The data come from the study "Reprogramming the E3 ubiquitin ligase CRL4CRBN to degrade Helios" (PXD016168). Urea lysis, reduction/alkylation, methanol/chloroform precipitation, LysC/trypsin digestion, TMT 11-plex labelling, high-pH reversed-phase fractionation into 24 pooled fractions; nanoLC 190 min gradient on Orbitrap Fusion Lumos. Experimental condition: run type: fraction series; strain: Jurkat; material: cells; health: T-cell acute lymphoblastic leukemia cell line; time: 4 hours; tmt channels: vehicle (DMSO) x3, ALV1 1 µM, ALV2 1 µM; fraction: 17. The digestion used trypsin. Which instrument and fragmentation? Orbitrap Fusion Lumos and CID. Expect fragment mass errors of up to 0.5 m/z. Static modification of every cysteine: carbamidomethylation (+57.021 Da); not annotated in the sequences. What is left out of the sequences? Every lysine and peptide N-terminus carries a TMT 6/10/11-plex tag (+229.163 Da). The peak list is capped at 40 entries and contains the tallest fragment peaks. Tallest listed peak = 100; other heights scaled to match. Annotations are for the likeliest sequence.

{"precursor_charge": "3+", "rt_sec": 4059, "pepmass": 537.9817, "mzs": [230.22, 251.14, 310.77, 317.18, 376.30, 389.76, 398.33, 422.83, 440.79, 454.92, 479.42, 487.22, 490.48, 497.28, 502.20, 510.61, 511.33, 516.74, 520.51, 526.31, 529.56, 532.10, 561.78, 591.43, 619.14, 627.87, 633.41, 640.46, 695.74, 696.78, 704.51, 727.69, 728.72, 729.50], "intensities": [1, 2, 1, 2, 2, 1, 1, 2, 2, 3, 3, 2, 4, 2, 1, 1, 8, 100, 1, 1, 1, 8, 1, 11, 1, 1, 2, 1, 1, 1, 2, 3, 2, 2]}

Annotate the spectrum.
- b2++, 251.14
- y1, 376.30
- b5++, 454.92
- y2, 490.48
- b6++, 511.33
- precursor-H2O+++, 532.10
- y3, 591.43

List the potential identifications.
RDFM[Oxidation]LITNK 0.99

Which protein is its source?
Protein Churchill (CHURC1, Q8WUH1), residues 36 to 44.

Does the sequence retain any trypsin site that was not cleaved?
Cleavage was missed after R1, for a total of 1.

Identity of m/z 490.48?
Peak m/z 490.48 -> y2: the last 2 residues (NK), charge 1+.